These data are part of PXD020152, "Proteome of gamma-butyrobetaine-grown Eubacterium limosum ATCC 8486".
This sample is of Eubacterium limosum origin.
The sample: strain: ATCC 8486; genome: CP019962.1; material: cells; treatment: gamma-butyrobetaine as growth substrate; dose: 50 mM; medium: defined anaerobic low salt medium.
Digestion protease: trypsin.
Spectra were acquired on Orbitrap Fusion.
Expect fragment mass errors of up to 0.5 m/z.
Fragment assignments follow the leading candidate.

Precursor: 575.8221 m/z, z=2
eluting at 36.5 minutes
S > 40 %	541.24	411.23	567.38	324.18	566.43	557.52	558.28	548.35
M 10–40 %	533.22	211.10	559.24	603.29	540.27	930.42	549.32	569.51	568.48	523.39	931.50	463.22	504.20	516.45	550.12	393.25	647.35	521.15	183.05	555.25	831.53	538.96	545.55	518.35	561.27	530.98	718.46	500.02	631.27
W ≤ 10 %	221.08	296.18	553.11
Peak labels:
221.08: y2
548.35: y5
647.35: y6
504.20: b4
603.29: b5
718.46: b6
831.53: b7
930.42: b8
566.43: p-H2O^2
549.32: y5 13C
931.50: b8 13C
Best hit: YQLVVDLVTT
Est. probability: 99%
Runners-up: none found
Calculated monoisotopic mass: 1149.6281 Da | Intensity explained: 24% | Backbone bonds with an ion: 5 of 9 | Neutral mass: 1149.630 Da | Residues whose order the peaks leave open: Y1-V4